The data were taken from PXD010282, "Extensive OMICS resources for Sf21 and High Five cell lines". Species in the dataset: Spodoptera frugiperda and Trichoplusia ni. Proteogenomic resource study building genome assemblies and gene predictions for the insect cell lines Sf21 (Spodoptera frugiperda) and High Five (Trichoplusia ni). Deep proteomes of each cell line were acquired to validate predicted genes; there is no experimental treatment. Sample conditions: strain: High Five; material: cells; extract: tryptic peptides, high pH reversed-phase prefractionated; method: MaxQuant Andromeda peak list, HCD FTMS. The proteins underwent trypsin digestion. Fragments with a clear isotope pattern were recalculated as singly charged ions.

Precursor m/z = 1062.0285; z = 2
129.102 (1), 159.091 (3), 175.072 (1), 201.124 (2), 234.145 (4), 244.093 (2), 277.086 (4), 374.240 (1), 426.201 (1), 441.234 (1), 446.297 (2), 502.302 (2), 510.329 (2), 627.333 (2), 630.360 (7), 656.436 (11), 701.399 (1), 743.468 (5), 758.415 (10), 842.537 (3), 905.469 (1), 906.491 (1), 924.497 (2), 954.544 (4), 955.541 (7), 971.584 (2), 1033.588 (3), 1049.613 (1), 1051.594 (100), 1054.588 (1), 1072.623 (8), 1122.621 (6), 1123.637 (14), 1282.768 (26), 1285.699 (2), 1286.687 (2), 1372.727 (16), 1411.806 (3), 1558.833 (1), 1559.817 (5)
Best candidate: SSSSSEM[Oxidation]EPITEVSPILVSK, near certain, 99%
Modified residues: oxidation on M7
Calculated mass: 2122.0351 Da
Backbone bonds with an ion: 11 of 19
Source protein: Disks large-associated protein 5 (LOC113498094, A0A7E5VZM5)
Protein's organism: Trichoplusia ni
Ions assigned: [(129.10, "y1-H2O"), (175.07, "b2"), (234.15, "y2"), (244.09, "b3-H2O"), (441.23, "EPIT internal"), (446.30, "y4"), (510.33, "PILVS internal"), (627.33, "PITEVS internal"), (656.44, "y6"), (743.47, "y7"), (842.54, "y8"), (954.54, "y9-NH3"), (971.58, "y9"), (1072.62, "y10"), (1282.77, "y12"), (1411.81, "y13"), (1558.83, "y14")]